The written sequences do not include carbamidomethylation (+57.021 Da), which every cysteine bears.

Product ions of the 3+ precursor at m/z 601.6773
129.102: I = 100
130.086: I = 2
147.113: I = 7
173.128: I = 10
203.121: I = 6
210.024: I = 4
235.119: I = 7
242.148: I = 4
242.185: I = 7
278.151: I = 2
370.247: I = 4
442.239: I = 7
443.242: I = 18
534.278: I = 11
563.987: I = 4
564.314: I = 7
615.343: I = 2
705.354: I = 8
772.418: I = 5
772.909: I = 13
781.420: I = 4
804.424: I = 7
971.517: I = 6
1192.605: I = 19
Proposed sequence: IKQLKPYQVNAELMK
Confidence in the match: high
Other candidates: none
Elemental formula: C82H139N21O22S | Precursor error: -1.3 ppm | Explained intensity: 67% | Backbone bonds with an ion: 7 of 14 | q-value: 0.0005 | Protein: Ornithine carbamoyltransferase, catabolic (arcB, Q88P53) | Taxon: Pseudomonas putida | Neutral mass: 1802.010 Da | Residues the ladder does not order: I1-K2, L4-K5, P6-Q8, N10-L13
Identified fragments: 147.113 y1; 278.151 y2; 705.354 y6; 804.424 y7; 1192.605 y10; 781.420 y13^2; 242.185 b2; 370.247 b3; 129.102 y1-18; 130.086 y1-17; 772.418 y13-18^2; 772.909 y13-17^2

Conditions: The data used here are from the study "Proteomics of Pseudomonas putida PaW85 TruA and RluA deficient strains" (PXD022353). Taxonomy: Pseudomonas putida KT2440. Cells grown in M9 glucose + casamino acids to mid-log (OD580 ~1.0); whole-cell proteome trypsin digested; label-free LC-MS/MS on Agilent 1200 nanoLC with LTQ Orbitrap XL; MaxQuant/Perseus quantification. Conditions of this sample: strain: PaW85 (KT2440 isogenic); material: whole cells; genotype: truA deletion; medium: M9 glucose + casamino acids; time: mid-log phase. Proteins were digested with trypsin. The mass spectrometer was LTQ Orbitrap XL.